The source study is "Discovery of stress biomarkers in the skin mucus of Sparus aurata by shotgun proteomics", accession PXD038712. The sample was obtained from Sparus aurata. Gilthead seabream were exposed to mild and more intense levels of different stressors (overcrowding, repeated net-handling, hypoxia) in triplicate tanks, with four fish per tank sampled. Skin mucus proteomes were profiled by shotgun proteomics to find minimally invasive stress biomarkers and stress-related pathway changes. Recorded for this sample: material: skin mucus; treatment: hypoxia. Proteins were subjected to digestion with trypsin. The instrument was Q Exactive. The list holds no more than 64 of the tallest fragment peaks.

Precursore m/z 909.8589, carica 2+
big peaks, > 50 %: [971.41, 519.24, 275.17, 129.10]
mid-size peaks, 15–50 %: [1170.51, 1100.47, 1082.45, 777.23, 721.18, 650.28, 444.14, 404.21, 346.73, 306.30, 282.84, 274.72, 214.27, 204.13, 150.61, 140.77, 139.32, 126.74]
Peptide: VDGC[Carbamidomethyl]GC[Carbamidomethyl]AQGTYMN[Deamidated]EAGK 90%
Monoisotopic mass: 1817.7019 Da; Protein: VWFD domain-containing protein (A0A671UB16); Position in protein: 619-635
Fragment assignments:
| m/z | ion |
|---|---|
| 519.24 | y5 |
| 971.41 | y9 |
| 275.17 | y3 |
| 129.10 | y1-H2O |
| 650.28 | y6 |
| 204.13 | y2 |
| 1082.45 | y10-NH3 |
| 404.21 | y4 |
| 1170.51 | y11 |